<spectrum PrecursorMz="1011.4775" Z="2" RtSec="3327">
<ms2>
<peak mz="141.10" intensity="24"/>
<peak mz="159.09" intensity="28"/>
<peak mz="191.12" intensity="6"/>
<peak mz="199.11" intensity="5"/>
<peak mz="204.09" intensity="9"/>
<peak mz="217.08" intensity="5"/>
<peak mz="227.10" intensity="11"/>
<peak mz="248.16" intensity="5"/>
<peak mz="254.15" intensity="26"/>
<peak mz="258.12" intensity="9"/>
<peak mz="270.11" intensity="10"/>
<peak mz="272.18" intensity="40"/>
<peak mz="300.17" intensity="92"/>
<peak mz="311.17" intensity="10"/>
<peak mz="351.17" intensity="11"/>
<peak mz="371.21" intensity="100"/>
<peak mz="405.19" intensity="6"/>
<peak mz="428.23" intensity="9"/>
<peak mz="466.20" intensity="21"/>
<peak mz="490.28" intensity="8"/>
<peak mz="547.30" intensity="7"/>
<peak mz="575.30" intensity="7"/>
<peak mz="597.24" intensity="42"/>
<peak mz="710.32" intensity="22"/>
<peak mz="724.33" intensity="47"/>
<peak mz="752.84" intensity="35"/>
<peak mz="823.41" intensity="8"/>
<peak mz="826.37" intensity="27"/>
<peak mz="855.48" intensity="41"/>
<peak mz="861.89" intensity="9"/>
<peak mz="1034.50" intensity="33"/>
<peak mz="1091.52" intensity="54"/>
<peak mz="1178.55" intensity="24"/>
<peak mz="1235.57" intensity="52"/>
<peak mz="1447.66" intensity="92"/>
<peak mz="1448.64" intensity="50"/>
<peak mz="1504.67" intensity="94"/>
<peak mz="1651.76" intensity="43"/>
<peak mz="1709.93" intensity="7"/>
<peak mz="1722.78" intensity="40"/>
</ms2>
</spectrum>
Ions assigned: y2 +TK (248.16), y3 +C (351.17), y4 +D (466.20), y5 +M (597.24), y6 +L (710.32), y7 +L (823.41), y9 +PN (1034.50), y10 +G (1091.52), y11 +S (1178.55), y12 +G (1235.57), y14 +PD (1447.66), y14++ (724.33), y15 +G (1504.67), y15++ (752.84), y16 +F (1651.76), y16++ (826.37), y17 +A (1722.78), y17++ (861.89), b2 +IW (300.17), b3 +A (371.21), b5 +FG (575.30), a2 (272.18), a5 (547.30), int(WA) (258.12), int(GPD) (270.11), int(WAF) (405.19), immonium W (159.09)
Top candidate: IWAFGPDGSGPNLLMDCTK [0.99]
Chemical formula: C90H136N22O27S2
Intensity explained: 82%
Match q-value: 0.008
Neutral mass: 2020.940 Da
Stretches of unproven order: I1-W2, P6-D7, P11-N12, T18-K19

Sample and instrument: The peptides result from digestion with trypsin. Instrument | Q Exactive Plus.